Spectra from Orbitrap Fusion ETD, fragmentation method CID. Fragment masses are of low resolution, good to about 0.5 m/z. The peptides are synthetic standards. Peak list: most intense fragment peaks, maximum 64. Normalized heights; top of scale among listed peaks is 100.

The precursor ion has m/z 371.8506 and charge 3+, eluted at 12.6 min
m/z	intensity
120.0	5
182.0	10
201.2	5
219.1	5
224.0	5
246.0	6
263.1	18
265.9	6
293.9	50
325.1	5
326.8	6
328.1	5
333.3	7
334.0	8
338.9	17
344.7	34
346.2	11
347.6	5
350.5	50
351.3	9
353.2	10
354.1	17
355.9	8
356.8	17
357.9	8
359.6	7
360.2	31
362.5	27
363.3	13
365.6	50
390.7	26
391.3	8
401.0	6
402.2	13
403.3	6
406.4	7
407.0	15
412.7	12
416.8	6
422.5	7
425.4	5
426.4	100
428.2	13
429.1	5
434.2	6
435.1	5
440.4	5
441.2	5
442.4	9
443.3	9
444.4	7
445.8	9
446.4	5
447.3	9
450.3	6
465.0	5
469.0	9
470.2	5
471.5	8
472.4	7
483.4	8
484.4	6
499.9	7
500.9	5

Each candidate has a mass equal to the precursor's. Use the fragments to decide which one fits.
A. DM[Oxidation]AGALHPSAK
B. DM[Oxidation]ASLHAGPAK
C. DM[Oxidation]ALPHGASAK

Answer: A
b and y ions with a match: 12 for A, 8 for B and 7 for C.

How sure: 99%
Assignments:
| m/z | ion |
|---|---|
| 402.2 | y4 |
| 362.5 | y7++ |
| 390.7 | y8++ |
| 426.4 | y9++ |
| 263.1 | b2 |
| 334.0 | b3 |
| 356.8 | b7++ |